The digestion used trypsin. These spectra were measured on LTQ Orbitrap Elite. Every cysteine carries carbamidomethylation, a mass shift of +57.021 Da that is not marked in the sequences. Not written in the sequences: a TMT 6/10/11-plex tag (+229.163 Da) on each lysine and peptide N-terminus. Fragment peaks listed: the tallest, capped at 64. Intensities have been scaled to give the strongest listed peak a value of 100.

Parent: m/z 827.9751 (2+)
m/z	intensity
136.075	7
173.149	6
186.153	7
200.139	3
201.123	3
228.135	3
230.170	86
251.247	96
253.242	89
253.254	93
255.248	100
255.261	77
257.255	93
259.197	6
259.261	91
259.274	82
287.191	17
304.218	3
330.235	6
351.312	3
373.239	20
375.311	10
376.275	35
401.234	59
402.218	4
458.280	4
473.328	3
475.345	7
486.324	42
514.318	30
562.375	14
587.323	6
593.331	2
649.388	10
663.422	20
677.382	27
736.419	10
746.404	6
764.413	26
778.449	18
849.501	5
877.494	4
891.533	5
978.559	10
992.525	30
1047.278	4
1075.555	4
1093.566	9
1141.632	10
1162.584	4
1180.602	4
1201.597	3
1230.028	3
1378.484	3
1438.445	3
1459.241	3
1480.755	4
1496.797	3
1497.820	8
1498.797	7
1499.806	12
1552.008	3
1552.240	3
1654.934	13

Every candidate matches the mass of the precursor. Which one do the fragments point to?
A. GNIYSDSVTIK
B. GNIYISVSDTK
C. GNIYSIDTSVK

Answer: C
Matched b and y ions stand at 9 for A, 9 for B and 17 for C.

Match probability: 0.99
Ion assignments: Y immonium (136.08), intact tag (230.17), a1 (259.20), b1 (287.19), a2 (373.24), y1 (376.28), b2 (401.23), y2 (475.35), a3 (486.32), b3 (514.32), y3 (562.38), a4 (649.39), y4 (663.42), b4 (677.38), a5 (736.42), b5-18 (746.40), b5 (764.41), y5 (778.45), a6 (849.50), b6 (877.49), y6 (891.53), y7 (978.56), b7 (992.53), b8-18 (1075.56), b8 (1093.57), y8 (1141.63), b9-18 (1162.58), b9 (1180.60), prec (1654.93)